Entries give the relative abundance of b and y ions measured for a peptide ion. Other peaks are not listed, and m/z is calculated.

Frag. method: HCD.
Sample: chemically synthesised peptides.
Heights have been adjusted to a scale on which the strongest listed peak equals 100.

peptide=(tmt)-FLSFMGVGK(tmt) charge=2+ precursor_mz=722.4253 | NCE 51
376.276 11 y1
377.239 100 b1
433.297 23 y2
490.323 35 b2
532.366 4 y3
577.355 32 b3
589.387 7 y4
720.428 3 y5
724.423 7 b4
855.464 3 b5
912.485 2 b6

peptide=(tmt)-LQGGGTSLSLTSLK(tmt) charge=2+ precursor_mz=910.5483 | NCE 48
343.254 100 b1
376.276 59 y1
471.313 50 b2
489.360 14 y2
528.334 19 b3
576.392 15 y3
585.356 19 b4
642.377 20 b5
677.440 9 y4
743.425 20 b6
790.524 4 y5
830.457 28 b7
877.556 4 y6
943.541 8 b8
1030.573 7 b9
1143.657 2 b10

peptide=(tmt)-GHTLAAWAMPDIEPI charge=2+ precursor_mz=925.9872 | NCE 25
132.102 6 y1
229.155 100 y2
358.197 6 y3
483.772 12 b7^2
519.290 67 b8^2
584.810 24 b9^2
633.337 3 b10^2
638.382 5 b4
683.361 37 y6
690.850 27 b11^2
709.419 8 b5
747.392 22 b12^2
780.457 15 b6
811.914 70 b13^2
814.401 5 y7
966.536 17 b7
1037.573 31 b8
1168.614 77 b9
1380.693 5 b11
1493.777 5 b12
1622.820 14 b13

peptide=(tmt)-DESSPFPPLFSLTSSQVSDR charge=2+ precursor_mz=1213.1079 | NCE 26
175.119 51 y1
345.197 26 b1
377.178 13 y3
474.240 22 b2
476.246 8 y4
561.272 19 b3
604.305 6 y5
648.304 66 b4
767.399 16 y14^2
778.369 7 y7
879.417 7 y8
892.425 100 b6
989.478 6 b7
992.501 5 y9
1079.533 13 y10
1199.615 9 b9
1226.601 9 y11
1346.683 7 b10
1533.791 26 y14
1777.912 11 y16

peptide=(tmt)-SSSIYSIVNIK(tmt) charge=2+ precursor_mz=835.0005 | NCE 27
317.202 29 b1
376.276 100 y1
404.234 20 b2
489.360 31 y2
491.266 33 b3
603.403 55 y3
604.350 49 b4
702.471 45 y4
767.414 30 b5
815.555 13 y5
854.446 22 b6
902.587 24 y6
967.530 17 b7
1065.651 22 y7
1066.598 21 b8
1178.735 4 y8
1180.641 11 b9
1293.725 9 b10

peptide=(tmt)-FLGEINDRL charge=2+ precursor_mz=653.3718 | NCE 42
132.102 4 y1
288.203 100 y2
377.239 72 b1
403.230 5 y3
490.323 29 b2
517.273 22 y4
547.344 31 b3
587.825 5 b8^2
630.357 16 y5
676.387 91 b4
759.400 2 y6
789.471 15 b5
816.421 27 y7
903.514 8 b6
929.505 15 y8
1018.541 18 b7

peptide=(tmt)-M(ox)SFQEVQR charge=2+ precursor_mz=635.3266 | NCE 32
175.119 100 y1
303.178 11 y2
377.206 23 b1
402.246 72 y3
464.238 8 b2
531.289 8 y4
611.306 16 b3
659.347 12 y5
739.365 17 b4
806.416 52 y6
868.407 52 b5
893.448 65 y7
967.476 27 b6
1095.534 19 b7

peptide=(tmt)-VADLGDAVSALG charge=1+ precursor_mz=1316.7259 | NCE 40
189.123 1 y2
329.239 45 b1
400.276 22 b2
515.303 100 b3
628.387 10 b4
685.408 9 b5
800.435 65 b6
871.472 14 b7
970.541 4 b8
1057.573 2 b9

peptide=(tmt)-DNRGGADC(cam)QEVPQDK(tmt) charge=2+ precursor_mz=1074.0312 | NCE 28
345.197 8 b1
376.276 59 y1
491.303 6 y2
615.341 3 b3
619.361 2 y3
666.794 3 b10^2
716.414 62 y4
800.421 2 b6
815.482 10 y5
886.397 24 b14^2
901.936 100 y14^2
915.448 48 b7
1232.614 32 y8
1332.580 17 b10
1431.648 31 b11
1532.721 3 y12
1656.760 2 b13
1771.787 25 b14
1802.865 3 y14

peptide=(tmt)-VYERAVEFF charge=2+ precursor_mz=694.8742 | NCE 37
166.086 18 y1
313.155 18 y2
329.239 20 b1
389.226 18 b4^2
424.745 6 b5^2
474.279 8 b6^2
492.302 12 b2
538.801 43 b7^2
612.335 11 b8^2
621.345 100 b3
768.404 13 y6
848.483 3 b5
897.446 4 y7
947.551 2 b6
1060.510 35 y8
1076.594 8 b7
1223.662 2 b8